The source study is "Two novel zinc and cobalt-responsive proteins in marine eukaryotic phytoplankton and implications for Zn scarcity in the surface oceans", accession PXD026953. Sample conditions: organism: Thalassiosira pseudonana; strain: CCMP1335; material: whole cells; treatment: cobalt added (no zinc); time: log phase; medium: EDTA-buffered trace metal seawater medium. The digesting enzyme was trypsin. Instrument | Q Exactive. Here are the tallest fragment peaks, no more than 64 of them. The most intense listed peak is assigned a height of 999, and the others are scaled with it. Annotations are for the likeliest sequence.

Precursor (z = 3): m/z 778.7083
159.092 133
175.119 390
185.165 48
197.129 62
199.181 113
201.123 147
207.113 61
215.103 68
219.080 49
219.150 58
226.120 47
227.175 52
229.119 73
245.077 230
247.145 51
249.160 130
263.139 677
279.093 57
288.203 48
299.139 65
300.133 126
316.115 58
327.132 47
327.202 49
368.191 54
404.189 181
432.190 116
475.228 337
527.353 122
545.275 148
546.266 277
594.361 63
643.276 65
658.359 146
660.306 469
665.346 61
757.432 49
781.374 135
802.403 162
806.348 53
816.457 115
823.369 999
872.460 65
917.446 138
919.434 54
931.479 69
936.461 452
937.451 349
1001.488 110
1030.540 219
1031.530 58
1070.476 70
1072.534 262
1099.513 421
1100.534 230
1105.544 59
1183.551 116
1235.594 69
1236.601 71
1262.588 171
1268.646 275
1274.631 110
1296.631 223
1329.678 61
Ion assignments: 175.119 [y1+ +R], 404.189 [y3+ +ND], 475.228 [y4+ +A], 546.266 [y5+ +A], 660.306 [y6+ +N], 823.369 [y7+ +Y], 936.461 [y8+ +L], 1099.513 [y9+ +Y], 1262.588 [y10+ +Y], 219.080 [b2+ +AM[+15.9949]], 432.190 [b5+ +GGV], 545.275 [b6+ +L], 658.359 [b7+ +L], 757.432 [b8+ +V], 872.460 [b9+ +D], 1001.488 [b10+ +E], 1072.534 [b11+ +A], 1235.594 [b12+ +Y], 643.276 [y6-NH3+], 806.348 [y7-NH3+], 919.434 [y8-NH3+], 368.191 [b5-CH4SO+], 594.361 [b7-CH4SO+], 199.181 [internal LL-CO], 215.103 [internal VD], 227.175 [internal LL], 245.077 [internal DE], 299.139 [internal YY-CO], 316.115 [internal DEA], 327.132 [internal YY], 327.202 [internal GGVL], 1236.601 [b12+ isotope]
Proposed peptide: AM[+15.9949]GGVLLVDEAYYLYNAANDR 99%
Modified residues: oxidation on M2; Elemental formula: C103H156N26O34S; Mass error: +1.4 ppm; Measured neutral mass: 2333.103 Da; Order taken from the database: A1-M2, G3-V5, N19-D20